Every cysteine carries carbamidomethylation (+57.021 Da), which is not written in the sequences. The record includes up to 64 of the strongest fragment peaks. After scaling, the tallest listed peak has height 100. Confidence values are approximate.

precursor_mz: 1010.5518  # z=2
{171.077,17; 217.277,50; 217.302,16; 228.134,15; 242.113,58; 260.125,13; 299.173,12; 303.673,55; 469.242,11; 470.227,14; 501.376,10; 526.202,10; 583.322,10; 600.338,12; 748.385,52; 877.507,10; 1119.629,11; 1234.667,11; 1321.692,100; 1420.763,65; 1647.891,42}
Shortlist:
1) STAINLVSDEINFDILKK: 90%
Modified residues: none
Calculated mass: 2019.0888 Da
Mass error: +0.1 ppm
Backbone bonds with an ion: 8 of 17
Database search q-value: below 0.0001
Protein's organism: Streptococcus mutans
Measured neutral mass: 2019.089 Da
Fragment annotation: 1321.692 is y11, 1420.763 is y12, 242.113 is b3-H2O, 1647.891 is y14, 171.077 is b2-H2O, 228.134 is int(IN), 470.227 is b5-NH3, 260.125 is b3, 600.338 is b6, 299.173 is int(AIN), 1119.629 is y9, 469.242 is b5-H2O, 1234.667 is y10, 877.507 is y7, 501.376 is y4

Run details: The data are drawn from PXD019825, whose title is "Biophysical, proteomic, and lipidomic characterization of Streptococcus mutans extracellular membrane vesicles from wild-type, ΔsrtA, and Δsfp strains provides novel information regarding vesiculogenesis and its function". Sample origin: Streptococcus mutans serotype C. Conditions of this sample: material: cytoplasmic membrane; medium: Terleckyj defined medium; genotype: wild type. Proteins were cut into peptides with trypsin. Which instrument? Q Exactive HF.